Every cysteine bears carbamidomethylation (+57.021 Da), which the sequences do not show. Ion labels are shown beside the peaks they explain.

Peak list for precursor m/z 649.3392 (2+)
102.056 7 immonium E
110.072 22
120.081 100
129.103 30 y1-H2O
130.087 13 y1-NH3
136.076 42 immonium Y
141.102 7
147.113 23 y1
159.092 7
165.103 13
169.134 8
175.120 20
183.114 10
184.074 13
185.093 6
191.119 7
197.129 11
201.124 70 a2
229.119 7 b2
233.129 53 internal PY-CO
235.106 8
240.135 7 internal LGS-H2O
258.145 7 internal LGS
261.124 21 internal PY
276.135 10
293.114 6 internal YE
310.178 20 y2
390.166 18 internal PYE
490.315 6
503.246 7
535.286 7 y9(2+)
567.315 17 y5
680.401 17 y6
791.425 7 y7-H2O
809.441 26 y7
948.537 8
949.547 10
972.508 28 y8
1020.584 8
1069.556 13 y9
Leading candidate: DLPYELGSLYK
Confidence in the match: 0.99
Close rivals: none
Molecular formula: C61H92N12O19; Precursor error: +2.8 ppm; Bonds covered: 7 of 10; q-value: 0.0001; Protein match: CCR4-Not complex 3'-5'-exoribonuclease subunit Ccr4 (ccr4, Q9C2R2); Position in protein: 325-335; Species: Neurospora crassa; Residues the ladder does not order: D1-L2, G7-L9

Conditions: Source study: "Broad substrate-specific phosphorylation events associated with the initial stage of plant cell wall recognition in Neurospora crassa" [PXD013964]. Source organism: Neurospora crassa. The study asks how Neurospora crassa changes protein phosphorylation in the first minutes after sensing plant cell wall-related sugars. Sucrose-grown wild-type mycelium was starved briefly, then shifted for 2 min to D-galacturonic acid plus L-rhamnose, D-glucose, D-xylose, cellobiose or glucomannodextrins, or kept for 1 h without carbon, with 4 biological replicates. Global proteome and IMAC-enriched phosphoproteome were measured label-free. Experimental condition: strain: FGSC 2489; genotype: wild type; medium: Vogel's salts, pre-grown on 2% sucrose; treatment: D-xylose; dose: 2 mM; time: 2 minute. Proteins were cut into peptides with trypsin. Spectra were acquired on Q Exactive.